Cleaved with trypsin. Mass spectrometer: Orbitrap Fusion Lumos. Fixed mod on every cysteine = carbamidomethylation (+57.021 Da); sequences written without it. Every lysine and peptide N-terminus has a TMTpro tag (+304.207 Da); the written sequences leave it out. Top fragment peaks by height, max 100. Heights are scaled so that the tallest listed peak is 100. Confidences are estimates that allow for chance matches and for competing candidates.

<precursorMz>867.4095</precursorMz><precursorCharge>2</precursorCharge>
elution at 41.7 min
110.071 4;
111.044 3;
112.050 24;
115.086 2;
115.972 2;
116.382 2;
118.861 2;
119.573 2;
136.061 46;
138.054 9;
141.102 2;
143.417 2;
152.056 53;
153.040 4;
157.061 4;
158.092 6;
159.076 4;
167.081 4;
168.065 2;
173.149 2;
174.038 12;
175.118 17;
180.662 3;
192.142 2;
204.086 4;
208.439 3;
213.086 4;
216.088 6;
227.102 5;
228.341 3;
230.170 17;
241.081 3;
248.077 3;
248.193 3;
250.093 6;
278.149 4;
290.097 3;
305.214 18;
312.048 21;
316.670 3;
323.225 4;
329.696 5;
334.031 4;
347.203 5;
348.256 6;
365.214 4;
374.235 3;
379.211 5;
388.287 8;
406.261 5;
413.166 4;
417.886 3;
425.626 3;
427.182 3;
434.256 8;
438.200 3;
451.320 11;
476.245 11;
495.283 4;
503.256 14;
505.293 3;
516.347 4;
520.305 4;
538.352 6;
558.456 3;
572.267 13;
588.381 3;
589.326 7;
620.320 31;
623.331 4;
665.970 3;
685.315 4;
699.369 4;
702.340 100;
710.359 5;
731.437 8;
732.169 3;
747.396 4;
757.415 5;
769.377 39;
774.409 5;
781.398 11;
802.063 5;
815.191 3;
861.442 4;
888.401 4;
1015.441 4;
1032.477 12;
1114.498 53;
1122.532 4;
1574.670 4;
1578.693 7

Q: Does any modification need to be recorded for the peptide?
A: No.

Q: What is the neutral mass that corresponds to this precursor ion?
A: Neutral mass = 2 × (m/z − 1.00728) = 1732.804 Da.

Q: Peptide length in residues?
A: Its length is 13 residues.

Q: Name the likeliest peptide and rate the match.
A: EADPEADPEEATR (almost certain, 99%)

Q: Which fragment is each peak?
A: [(175.118, "y1"), (347.203, "y3"), (476.245, "y4"), (702.340, "y6"), (888.401, "y8"), (1114.498, "y10"), (434.256, "b1"), (505.293, "b2"), (620.320, "b3"), (1032.477, "b7"), (158.092, "y1-17"), (685.315, "y6-17"), (699.369, "b4-18"), (406.261, "a1"), (413.166, "int ADPE"), (427.182, "int PEEA"), (305.214, "tag ion")]

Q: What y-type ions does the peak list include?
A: y1, y3, y4, y6, y8 and y10.

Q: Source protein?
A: Protein AATF (Aatf, Q9JKX4), residues 21 to 33.